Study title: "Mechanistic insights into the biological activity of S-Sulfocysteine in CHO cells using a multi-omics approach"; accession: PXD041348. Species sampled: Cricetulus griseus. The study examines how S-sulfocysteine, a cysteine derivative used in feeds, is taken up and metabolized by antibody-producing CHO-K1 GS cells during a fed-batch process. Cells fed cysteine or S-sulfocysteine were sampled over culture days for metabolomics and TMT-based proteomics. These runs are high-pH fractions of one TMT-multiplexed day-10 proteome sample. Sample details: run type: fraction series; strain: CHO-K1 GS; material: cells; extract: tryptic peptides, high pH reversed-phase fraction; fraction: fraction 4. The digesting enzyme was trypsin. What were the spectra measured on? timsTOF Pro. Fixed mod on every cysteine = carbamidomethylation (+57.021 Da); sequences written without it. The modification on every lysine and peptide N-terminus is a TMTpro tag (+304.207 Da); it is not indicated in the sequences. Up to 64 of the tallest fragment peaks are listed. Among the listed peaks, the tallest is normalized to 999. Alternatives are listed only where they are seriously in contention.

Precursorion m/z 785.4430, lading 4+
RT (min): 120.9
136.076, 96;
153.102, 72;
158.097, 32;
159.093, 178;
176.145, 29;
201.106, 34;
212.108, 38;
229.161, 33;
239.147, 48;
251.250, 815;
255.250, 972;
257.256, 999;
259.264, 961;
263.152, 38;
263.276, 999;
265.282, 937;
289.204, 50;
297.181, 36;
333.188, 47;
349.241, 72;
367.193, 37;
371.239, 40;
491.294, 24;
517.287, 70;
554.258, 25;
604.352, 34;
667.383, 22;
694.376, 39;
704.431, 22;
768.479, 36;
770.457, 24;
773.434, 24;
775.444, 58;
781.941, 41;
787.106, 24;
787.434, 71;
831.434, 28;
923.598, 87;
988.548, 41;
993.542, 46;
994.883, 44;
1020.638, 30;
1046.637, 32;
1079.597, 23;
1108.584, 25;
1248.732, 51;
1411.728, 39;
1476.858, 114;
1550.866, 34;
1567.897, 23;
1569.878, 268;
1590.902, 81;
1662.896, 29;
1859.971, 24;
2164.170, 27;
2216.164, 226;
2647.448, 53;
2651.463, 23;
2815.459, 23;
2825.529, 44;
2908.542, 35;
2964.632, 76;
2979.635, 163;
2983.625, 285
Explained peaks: 136.076 -> imm(Y), 159.093 -> imm(W), 491.294 -> b1, 787.434 -> b8-NH3++, 923.598 -> b2, 1020.638 -> b3, 1046.637 -> y6, 1108.584 -> y16++, 1248.732 -> b5, 1476.858 -> b7, 1569.878 -> precursor++, 1590.902 -> b8, 1662.896 -> y11, 2216.164 -> y16, 2964.632 -> b17
Top hit: WKPPMIDNPNYQGVWKPR [fairly confident, 90%]
Precursor mass error: +0.3 ppm
Backbone bonds with an ion: 8 of 17
Measured neutral mass: 3137.743 Da
Order not fixed by the main ion series: P4-M5, I6-D7, P9-Q12, G13-P17